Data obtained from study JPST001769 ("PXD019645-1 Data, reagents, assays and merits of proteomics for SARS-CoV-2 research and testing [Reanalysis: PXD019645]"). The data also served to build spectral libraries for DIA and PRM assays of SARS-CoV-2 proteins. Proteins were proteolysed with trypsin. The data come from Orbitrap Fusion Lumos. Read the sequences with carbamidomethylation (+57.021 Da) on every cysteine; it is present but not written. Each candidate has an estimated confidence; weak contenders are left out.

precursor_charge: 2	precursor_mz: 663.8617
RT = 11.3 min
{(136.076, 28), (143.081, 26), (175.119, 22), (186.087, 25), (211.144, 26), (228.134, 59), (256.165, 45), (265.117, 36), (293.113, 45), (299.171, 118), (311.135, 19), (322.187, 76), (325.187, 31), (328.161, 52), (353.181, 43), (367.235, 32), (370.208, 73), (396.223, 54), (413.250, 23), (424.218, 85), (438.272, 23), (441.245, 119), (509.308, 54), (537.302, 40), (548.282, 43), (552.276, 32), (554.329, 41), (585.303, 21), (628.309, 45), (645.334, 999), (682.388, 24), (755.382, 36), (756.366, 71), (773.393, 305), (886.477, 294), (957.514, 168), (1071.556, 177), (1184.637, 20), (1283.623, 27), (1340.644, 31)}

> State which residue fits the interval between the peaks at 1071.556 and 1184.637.
The residue matching the gap of 113.081 is leucine or isoleucine (L/I), residue mass 113.084.

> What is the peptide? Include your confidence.
AALNALQPPEFR - 99%

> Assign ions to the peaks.
645.334 (y5), 773.393 (y6), 886.477 (y7), 1071.556 (y9), 957.514 (y8), 441.245 (b5), 299.171 (internal ALN), 424.218 (b5-17), 322.187 (y2), 370.208 (b4), 756.366 (y6-17), 228.134 (internal LN), 256.165 (b3), 628.309 (y5-17), 548.282 (y4), 353.181 (b4-17), 554.329 (b6), 537.302 (b6-17), 755.382 (y6-18), 143.081 (b2), 186.087 (internal NA), 682.388 (b7), 413.250 (a5), 175.119 (y1), 1184.637 (y10)

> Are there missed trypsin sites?
Count: 0.